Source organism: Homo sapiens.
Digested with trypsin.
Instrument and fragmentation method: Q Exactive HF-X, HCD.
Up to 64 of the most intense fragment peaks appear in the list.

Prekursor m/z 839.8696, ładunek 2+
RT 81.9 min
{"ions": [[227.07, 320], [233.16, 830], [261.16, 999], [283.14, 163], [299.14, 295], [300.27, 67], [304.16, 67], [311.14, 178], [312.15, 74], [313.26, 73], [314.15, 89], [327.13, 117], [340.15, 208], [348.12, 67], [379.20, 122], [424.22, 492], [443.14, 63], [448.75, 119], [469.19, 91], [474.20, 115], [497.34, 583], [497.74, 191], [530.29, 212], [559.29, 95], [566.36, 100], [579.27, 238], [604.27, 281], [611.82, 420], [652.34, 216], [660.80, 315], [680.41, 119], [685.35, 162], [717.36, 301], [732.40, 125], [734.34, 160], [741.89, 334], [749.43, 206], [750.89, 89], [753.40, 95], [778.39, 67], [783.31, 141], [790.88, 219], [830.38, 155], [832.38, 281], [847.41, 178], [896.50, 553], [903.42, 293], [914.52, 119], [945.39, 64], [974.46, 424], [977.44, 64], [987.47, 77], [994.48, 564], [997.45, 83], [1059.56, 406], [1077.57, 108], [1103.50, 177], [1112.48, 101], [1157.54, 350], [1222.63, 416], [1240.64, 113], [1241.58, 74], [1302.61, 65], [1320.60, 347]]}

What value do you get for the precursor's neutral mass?
With 1.00728 as the proton mass, (m/z − 1.00728) × 2 = 1677.725 Da.

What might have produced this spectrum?
1. IFYYFS[Phospho]NS[Phospho]PSK[Label:2H(4)]R[Label:13C(6)] (secure, 99%)

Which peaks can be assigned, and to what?
y2 = 313.26; y4 = 497.34; y6 = 778.39; y7 = 945.39; b2 = 261.16; b3 = 424.22; y5-H3PO4 = 566.36; y6-H3PO4 = 680.41; y7-H3PO4 = 847.41; y8-H3PO4 = 994.48; y8-H3PO4²⁺ = 497.74; y9-H3PO4 = 1157.54; y9-H3PO4²⁺ = 579.27; y10-H3PO4 = 1320.60; y10-H3PO4²⁺ = 660.80; y11-H3PO4²⁺ = 734.34; a2 = 233.16; prec-H3PO4²⁺ = 790.88; internal FY-CO = 283.14; internal YY-CO = 299.14; internal FY = 311.14; internal YY = 327.13; internal FYY = 474.20

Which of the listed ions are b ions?
b2 and b3.